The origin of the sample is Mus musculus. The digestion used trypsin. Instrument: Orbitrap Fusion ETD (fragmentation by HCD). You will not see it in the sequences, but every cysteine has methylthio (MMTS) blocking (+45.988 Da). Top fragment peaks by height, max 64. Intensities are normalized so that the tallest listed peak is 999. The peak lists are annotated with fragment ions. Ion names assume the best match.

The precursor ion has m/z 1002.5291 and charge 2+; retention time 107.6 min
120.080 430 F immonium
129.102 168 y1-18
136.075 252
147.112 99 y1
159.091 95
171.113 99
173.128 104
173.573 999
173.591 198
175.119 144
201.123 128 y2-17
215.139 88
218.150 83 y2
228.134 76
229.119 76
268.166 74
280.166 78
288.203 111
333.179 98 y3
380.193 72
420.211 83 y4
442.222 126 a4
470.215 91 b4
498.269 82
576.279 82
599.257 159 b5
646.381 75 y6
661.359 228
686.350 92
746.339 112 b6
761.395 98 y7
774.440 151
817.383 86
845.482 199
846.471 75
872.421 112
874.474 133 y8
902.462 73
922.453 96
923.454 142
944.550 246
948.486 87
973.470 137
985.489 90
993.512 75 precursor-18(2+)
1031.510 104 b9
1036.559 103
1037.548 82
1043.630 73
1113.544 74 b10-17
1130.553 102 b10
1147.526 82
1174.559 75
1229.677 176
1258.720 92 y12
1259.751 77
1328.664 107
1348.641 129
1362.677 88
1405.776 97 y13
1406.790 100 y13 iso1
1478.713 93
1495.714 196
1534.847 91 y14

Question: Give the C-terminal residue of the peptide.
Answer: Lysine, written K.

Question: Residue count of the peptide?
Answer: 18 residues.

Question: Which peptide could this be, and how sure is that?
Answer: FNAHEFATLVIDILSDAK (99%)

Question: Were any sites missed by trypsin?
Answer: No site was missed.